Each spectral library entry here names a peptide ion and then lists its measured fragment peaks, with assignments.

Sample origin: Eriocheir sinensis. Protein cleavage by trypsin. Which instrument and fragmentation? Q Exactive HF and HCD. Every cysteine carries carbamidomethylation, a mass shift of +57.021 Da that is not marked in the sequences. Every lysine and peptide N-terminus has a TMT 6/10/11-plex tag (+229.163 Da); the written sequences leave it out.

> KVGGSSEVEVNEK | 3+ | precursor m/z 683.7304
107.967 191
149.045 81
167.055 208
173.150 91
175.119 198
221.084 70
225.043 277
230.170 831 whole tag
239.095 403
248.181 314
280.220 75
285.009 110
299.062 213
301.243 169
329.238 267
329.754 70
341.017 120
343.209 118
355.070 439
359.028 999
376.276 378 y1
416.270 72
428.234 497
429.088 485
430.208 88
444.289 95 b5(2+)
473.808 80
487.805 123 b6(2+)
503.302 71
505.317 159 y2
521.312 104
538.329 244
543.773 85
552.327 941 b7(2+)
587.428 88 b1
587.863 91
601.861 407 b8(2+)
612.316 87
619.360 750 y3
619.536 398
619.737 190
619.937 77
620.137 75
651.404 275
651.948 79
652.146 104
652.388 118
655.361 222
665.880 71
666.382 888 b9(2+)
668.388 166
668.723 235
677.727 322 p-18(3+)
715.916 196 b10(2+)
718.429 358 y4
772.938 75 b11(2+)
773.918 116
774.166 71
847.470 257 y5
946.076 117
946.523 361
948.025 266
1103.650 114 b7
1331.751 72 b9
Confidence: 99%

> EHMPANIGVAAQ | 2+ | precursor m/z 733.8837
101.071 26 Imm-Q
104.053 28 Imm-M
110.071 80 Imm-H
115.087 27
147.076 425 y1
171.113 25 IG internal
175.119 118
201.087 61 y2-17
218.113 203 y2
228.134 88 NI internal
230.170 200 whole tag
248.181 128
283.140 84 PAN internal
285.155 27 NIG internal
289.150 57 y3
299.171 41 ANI internal
314.159 45
345.196 30
359.212 79 b1
362.686 41
367.179 27
376.275 46
396.223 30 PANI internal
398.204 144
441.228 116
453.245 50 PANIG internal
455.226 688 b6(2+)
488.765 29
489.255 43
496.271 236 b2
497.770 176
511.768 291 b7(2+)
526.282 33
531.765 109 b8-17(2+)
539.777 38
540.279 999 b8(2+)
561.248 70
575.815 75
581.299 34 b9-17(2+)
589.813 173 b9(2+)
599.317 61 a3
616.821 32 b10-17(2+)
625.332 63 b10(2+)
626.309 25
627.312 496 b3
654.304 32
655.292 58
676.286 55
700.913 85
701.415 139
703.324 26
703.829 32
715.385 26
724.334 67
724.834 93
790.399 46
795.402 61 b5
909.445 126 b6
994.534 26 a7
1022.533 46 b7
1079.549 90 b8
1150.619 29 a9
1178.616 48 b9
1249.658 35 b10
Confidence: 99%

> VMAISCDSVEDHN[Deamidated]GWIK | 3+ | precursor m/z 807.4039
110.072 988 Imm-H
133.043 53 Imm-C(cam)
156.077 142
225.098 69 DH-28 internal
230.170 502 whole tag
236.067 55
253.093 300 DH internal
272.087 45
276.065 44 CD internal
301.243 181 a1
329.238 314 b1
345.086 44 SCD-18 internal
363.097 165 SCD internal
366.219 66
368.120 59 DHN[Deamidated] internal
376.275 666 y1
382.135 46 EDH internal
432.118 45
460.279 232 b2
481.306 48
483.771 120
489.360 356 y2
492.777 322 y6(2+)
531.316 387 b3
550.290 148 y7(2+)
605.805 78 y8-18(2+)
614.810 113 y8(2+)
616.406 52 a4
644.400 525 b4
664.346 46 y9(2+)
675.438 197 y3
682.872 105
707.861 164 y10(2+)
731.429 199 b5
732.461 999 y4
773.364 94
787.362 132 b12(2+)
796.366 174
801.401 226 p-18(3+)
801.481 162
818.445 89
829.473 53
835.868 45 b13-18(2+)
844.876 318 b13(2+)
847.487 790 y5
873.385 45 b14(2+)
873.886 55 b14(2+)+i
888.905 56 y13(2+)
891.466 47 b6
952.427 64
984.547 136 y6
1006.488 367 b7
1023.470 55
1046.482 67 y16(2+)
1075.511 118 b8-18
1093.521 254 b8
1099.579 82 y7
1132.037 60
1133.543 95
1174.576 50 b9-18
1192.589 104 b9
1228.615 66 y8
1321.632 115 b10
1436.661 279 b11
Confidence: 99%

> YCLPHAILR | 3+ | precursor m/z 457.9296
101.071 54
102.055 65
110.072 362 Imm-H
112.087 45 Imm-R-17
116.017 304
116.071 49
120.081 50
133.043 136 Imm-C(cam)
136.076 62 Imm-Y
156.113 42
158.092 82 y1-17
166.061 73
175.119 439 y1
183.149 48
185.129 59 AI internal
207.124 189 PH-28 internal
209.103 99 HA internal
214.155 102
230.170 210 whole tag
235.119 193 PH internal
242.150 51
246.127 35
248.180 64
263.138 63
271.176 155 y2-17
277.136 90
288.203 91 y2
304.176 37
305.195 234 y5(2+)
306.156 39 PHA internal
310.188 46
322.188 54 HAI internal
353.721 158 y6(2+)
359.212 34
365.239 77 a1
376.276 80
393.233 242 b1
401.287 213 y3
410.260 351 y7(2+)
419.240 36 LPHA internal
435.272 35 HAIL internal
436.735 120
446.244 40
450.733 170 b5(2+)
462.255 147
472.324 831 y4
486.252 99 b6(2+)
489.358 32
525.269 200 a2
542.793 36 b7(2+)
552.261 38
553.264 999 b2
560.396 35
574.302 125
575.340 42
592.357 44 y5-17
609.382 454 y5
638.352 193 a3
666.348 631 b3
673.481 41
675.351 49
703.345 239
706.435 406 y6
979.548 32 y8
Confidence: 99%

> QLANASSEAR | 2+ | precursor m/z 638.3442
102.055 80 Imm-E
110.072 52
112.087 108 Imm-R-17
114.067 37
115.087 112
116.071 53
120.081 214
158.092 207 y1-17
160.536 38
173.150 37
175.119 726 y1
175.156 34
186.087 41 AN internal
186.153 44
188.160 31
212.139 135
229.130 172 y2-17
230.170 664 whole tag
246.156 999 y2
247.196 28
248.180 33
269.124 39
277.118 44
287.133 79
330.234 203 a1
340.161 29
358.229 626 b1
364.218 158
376.276 49
426.230 53
434.203 29
443.317 99 a2
445.203 31 y4-17
471.312 275 b2
542.352 172 b3
549.263 29 y5
592.270 34
620.296 118 y6
629.338 134 p-18(2+)
629.836 295 p-17(2+)
656.392 295 b4
727.430 252 b5
734.341 139 y7
734.889 30
796.452 32 b6-18
805.378 290 y8
814.461 115 b6
851.454 34
883.488 44 b7-18
901.492 89 b7
918.464 383 y9
1002.535 90 a8
1012.519 102 b8-18
1029.509 37
1030.536 297 b8
1046.520 167
1101.569 100 b9
1103.545 37
1104.530 29
1105.533 30
1117.556 180
1118.557 584
1121.567 470
1279.906 31
Confidence: 99%

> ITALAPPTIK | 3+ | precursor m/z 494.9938
101.071 45
102.055 111
107.967 55
118.086 42
120.081 163
141.102 40 AP-28 internal
169.097 47 AP internal
169.133 33
171.113 75 PT-28 internal
175.119 33
181.097 32 PT-18 internal
187.144 32
189.123 33
195.113 54 PP internal
199.108 110 PT internal
207.113 64
213.087 45
230.170 321 whole tag
272.189 37
296.160 47 PPT internal
315.259 70 a1
343.254 138 b1
344.234 350 y4(2+)
375.273 34
376.275 629 y1
383.754 127 y5-18(2+)
392.258 43
392.760 876 y5(2+)
430.286 76
444.302 177 b2
447.313 45
459.312 58
471.313 50
487.344 58 a3
489.360 360 y2
497.329 52 b3-18
507.277 38
507.317 42
514.333 37
515.339 700 b3
523.310 44
533.259 200
543.370 160
549.255 53
560.398 42
572.397 48 y3-18
590.407 386 y3
600.391 194
600.430 77 a4
620.359 91
627.427 46
628.423 999 b4
630.311 63
669.450 102 y4-18
671.421 102
686.459 34
687.460 699 y4
693.413 67
698.455 38
699.460 856 b5
702.402 31
741.416 42
784.513 90 y5
800.471 95
Confidence: 99%